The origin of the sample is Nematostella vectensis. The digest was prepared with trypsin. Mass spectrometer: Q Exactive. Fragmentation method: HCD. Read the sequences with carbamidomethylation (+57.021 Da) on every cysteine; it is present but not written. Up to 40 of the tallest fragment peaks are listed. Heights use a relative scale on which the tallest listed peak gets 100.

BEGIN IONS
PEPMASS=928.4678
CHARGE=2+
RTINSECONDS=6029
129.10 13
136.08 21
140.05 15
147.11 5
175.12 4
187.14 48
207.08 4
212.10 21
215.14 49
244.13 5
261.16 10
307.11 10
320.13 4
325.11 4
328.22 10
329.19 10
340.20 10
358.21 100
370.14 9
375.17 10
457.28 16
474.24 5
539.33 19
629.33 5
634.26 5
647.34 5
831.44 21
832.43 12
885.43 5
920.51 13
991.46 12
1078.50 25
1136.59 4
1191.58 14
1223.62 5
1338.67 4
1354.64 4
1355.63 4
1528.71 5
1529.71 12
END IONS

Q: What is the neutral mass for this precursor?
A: In daltons, 1854.921, from (m/z − 1.00728) × 2.

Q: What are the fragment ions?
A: y1 +K (147.11), y2 +N (261.16), y3 +P (358.21), y4 +V (457.28), y7 +PNY (831.44), y8 +C (991.46), y9 +S (1078.50), y10 +L (1191.58), y11 +Y (1354.64), y13 +SS (1528.71), b2 +TL (215.14), b3 +L (328.22), y1-H2O (129.10), y2-NH3 (244.13), y3-H2O (340.20), b6-H2O (647.34), a2 (187.14), int(PN) (212.10), int(PNY) (375.17), int(PNYV) (474.24), imm Y (136.08)

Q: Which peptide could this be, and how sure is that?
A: TLLSSYLSCPNYVPNK, probability 99%

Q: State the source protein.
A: ATP-citrate synthase (NEMVEDRAFT_v1g211386, A7SFA3), residues 13 to 28.

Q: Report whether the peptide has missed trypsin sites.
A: No.

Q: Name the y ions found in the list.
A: y1, y2, y3, y4, y7, y8, y9, y10, y11 and y13.